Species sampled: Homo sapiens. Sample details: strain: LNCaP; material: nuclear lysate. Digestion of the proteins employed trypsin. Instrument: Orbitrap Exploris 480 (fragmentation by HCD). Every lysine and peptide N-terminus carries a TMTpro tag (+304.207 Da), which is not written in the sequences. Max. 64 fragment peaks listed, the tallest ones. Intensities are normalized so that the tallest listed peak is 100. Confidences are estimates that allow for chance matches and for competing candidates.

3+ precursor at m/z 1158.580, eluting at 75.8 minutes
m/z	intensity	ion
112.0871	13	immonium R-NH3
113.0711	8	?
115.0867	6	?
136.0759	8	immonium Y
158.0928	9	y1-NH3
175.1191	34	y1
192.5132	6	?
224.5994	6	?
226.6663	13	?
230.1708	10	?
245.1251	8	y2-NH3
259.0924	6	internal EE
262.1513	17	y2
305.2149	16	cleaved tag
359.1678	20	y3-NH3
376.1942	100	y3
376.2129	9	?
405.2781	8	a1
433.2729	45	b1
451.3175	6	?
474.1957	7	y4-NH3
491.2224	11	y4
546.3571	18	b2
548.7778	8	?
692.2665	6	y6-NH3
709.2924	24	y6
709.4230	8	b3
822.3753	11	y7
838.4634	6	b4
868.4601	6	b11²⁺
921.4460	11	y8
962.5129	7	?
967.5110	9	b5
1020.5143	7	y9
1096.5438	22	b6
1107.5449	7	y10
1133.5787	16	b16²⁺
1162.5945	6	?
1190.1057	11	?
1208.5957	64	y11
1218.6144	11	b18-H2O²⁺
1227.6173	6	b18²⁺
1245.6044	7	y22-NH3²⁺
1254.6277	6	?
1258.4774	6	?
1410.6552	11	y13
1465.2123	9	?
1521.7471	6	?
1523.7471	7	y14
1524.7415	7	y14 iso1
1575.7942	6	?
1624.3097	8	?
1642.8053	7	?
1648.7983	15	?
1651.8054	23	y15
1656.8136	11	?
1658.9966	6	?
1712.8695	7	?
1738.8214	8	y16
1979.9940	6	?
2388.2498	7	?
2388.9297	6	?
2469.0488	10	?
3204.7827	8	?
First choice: QLYEEEIRELQSQISDTSVVLSMDNSR
How sure: 99%
Mods: only the fixed ones
Elemental formula: C140[13C]7H242N38[15N]2O54S
Share of listed intensity explained: 73%
Backbone bonds with an ion: 20 of 26
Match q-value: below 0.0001
Species: Homo sapiens
Observed mass: 3472.718 Da